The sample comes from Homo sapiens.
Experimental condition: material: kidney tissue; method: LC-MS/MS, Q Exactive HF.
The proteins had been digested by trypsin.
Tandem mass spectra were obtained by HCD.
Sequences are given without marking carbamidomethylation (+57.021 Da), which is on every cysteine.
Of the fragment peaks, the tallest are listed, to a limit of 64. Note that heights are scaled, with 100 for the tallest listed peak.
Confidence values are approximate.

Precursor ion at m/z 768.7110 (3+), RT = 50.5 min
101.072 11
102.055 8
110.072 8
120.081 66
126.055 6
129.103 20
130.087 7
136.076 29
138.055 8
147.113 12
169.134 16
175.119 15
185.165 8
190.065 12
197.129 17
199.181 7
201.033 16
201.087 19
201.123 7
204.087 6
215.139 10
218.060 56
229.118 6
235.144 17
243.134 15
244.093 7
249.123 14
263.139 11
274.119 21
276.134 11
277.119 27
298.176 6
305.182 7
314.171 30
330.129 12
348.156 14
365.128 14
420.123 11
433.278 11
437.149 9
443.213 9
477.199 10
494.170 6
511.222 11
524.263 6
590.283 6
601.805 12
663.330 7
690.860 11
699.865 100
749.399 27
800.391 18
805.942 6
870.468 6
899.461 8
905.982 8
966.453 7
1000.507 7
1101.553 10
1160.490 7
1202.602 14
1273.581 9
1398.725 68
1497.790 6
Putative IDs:
* GCFQ[+0.9840]AEIVPVTTTVHDDKGTK (99%)
Modified residues: deamidation on Q4 | Elemental formula: C99H158N26O35S | Monoisotopic mass: 2303.1104 Da | Mass error: +0.4 ppm | Protein: 3-ketoacyl-CoA thiolase, peroxisomal (ACAA1, P09110) | Precursor neutral mass: 2303.111 Da
Peak labels:
y(1) +K 147.113
y(3) +GT 305.182
y(4) +K 433.278
y(6) +DD 663.330
y(7) +H 800.391
y(8) +V 899.461
y(9) +T 1000.507
y(10) +T 1101.553
y(11) +T 1202.602
y(11)^2 601.805
y(13) +PV 1398.725
y(13)^2 699.865
y(14) +V 1497.790
y(14)^2 749.399
y(15)^2 +I 805.942
y(16)^2 +E 870.468
y(17)^2 +A 905.982
b(2) +GC 218.060
b(3) +F 365.128
b(4) +Q[+0.9840] 494.170
y(1)-18 129.103
y(1)-17 130.087
y(13)-18^2 690.860
a(2) 190.065
VP-28 internal 169.134
VP internal 197.129
Q[+0.9840]A internal 201.087
VT internal 201.123
EI-28 internal 215.139
EI internal 243.134
FQ[+0.9840]-28 internal 249.123
FQ[+0.9840] internal 277.119
PVT internal 298.176
AEI internal 314.171
Q[+0.9840]AE internal 330.129
FQ[+0.9840]A internal 348.156
CFQ[+0.9840] internal 437.149
Q[+0.9840]AEI internal 443.213
FQ[+0.9840]AE internal 477.199
imm(E) 102.055
imm(H) 110.072
imm(F) 120.081